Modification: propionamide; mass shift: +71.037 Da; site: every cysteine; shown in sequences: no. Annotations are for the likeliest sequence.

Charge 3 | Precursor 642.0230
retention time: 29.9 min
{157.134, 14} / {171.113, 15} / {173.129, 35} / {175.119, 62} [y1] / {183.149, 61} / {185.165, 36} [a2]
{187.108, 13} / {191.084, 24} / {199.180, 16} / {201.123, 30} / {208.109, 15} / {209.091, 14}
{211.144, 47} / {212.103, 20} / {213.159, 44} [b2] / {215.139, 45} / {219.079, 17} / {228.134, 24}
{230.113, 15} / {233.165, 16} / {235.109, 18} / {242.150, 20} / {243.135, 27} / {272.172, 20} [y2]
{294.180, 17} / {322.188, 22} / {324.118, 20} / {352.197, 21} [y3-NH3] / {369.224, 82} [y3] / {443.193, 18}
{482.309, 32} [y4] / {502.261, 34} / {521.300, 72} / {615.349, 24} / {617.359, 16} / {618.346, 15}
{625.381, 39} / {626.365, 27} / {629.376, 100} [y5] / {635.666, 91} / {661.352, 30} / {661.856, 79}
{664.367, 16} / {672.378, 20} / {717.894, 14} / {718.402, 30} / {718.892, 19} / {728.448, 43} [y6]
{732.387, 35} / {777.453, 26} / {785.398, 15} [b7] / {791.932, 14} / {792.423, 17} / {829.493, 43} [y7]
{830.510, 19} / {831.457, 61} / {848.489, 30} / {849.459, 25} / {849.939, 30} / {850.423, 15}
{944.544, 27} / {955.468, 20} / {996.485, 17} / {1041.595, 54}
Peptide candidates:
  VLIQDESPNVTVFIPPR (0.99)
Modifications: none
Precursor error: +0.3 ppm
Matched intensity: 25%
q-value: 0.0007
Observed mass: 1923.047 Da
Peptide ends: one end was not made by the enzyme

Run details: Digest: trypsin. Measured on Orbitrap Exploris 240 (HCD).